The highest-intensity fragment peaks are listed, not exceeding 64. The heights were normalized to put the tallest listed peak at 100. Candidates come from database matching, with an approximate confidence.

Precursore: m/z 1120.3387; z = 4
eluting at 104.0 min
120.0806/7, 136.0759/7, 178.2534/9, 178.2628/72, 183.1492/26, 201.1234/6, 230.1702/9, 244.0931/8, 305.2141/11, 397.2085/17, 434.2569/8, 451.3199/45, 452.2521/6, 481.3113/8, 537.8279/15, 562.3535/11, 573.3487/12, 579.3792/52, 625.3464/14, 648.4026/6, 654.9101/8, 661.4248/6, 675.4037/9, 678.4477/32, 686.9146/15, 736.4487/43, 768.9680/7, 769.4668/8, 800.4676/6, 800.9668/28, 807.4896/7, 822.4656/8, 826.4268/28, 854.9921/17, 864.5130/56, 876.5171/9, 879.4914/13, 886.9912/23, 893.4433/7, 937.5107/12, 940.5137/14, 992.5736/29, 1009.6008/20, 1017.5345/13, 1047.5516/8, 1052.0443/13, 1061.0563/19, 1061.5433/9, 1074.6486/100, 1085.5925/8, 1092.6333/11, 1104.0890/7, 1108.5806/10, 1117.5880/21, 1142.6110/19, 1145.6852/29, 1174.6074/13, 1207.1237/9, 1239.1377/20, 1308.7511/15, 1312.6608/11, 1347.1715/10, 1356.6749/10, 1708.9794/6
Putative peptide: (+304.21)-M(+15.99)FILDK(+304.21)VEGDTC(+57.02)SLNEFSITGSTYAPIGEVQK(+304.21)
Confidence: confident, 99%
Modified residues: a TMTpro tag on the N-terminus, oxidation on M1, a TMTpro tag on K6, carbamidomethylation on C12 and a TMTpro tag on K32
Chemical formula: C180[13C]21H320N40[15N]6O63S2
Monoisotopic mass: 4477.3218 Da
Precursor mass error: +0.9 ppm
Intensity explained: 65%
Backbone bonds with an ion: 21 of 31
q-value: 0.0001
Source protein: Sarcoplasmic/endoplasmic reticulum calcium ATPase 2 (Atp2a2, O55143)
Protein positions: 366-397
Species: Mus musculus
Neutral mass: 4477.326 Da
Residues whose order the peaks leave open: F2-D5, G9-D10, S18-T23, P26-I27
Peak identities:
120.0806 immonium F
136.0759 immonium Y
201.1234 internal SL
244.0931 internal NE
305.2141 tag ion
397.2085 internal PIGE
451.3199 y1
452.2521 b1
537.8279 y7^2
562.3535 y2-NH3
573.3487 y8^2
579.3792 y2
648.4026 b3-CH4SO
661.4248 y3-NH3
678.4477 y3
686.9146 b6^2
736.4487 b7^2
800.9668 b8^2
807.4896 y4
864.5130 y5
876.5171 b5-CH4SO
886.9912 b10^2
937.5107 b11^2
940.5137 b5
1017.5345 b12^2
1052.0443 b13-H2O^2
1061.0563 b13^2
1074.6486 y7
1108.5806 b14-H2O^2
1117.5880 b14^2
1145.6852 y8
1174.6074 b15^2
1239.1377 b16^2
1308.7511 y9
1312.6608 b17^2
1347.1715 b18-H2O^2
1708.9794 b10-CH4SO

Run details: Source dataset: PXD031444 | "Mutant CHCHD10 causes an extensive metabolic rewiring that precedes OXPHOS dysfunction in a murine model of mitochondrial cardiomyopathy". The sample analysed here came from Mus musculus. Digestion protease: trypsin. Fragmentation by HCD; spectra measured on Orbitrap Fusion Lumos.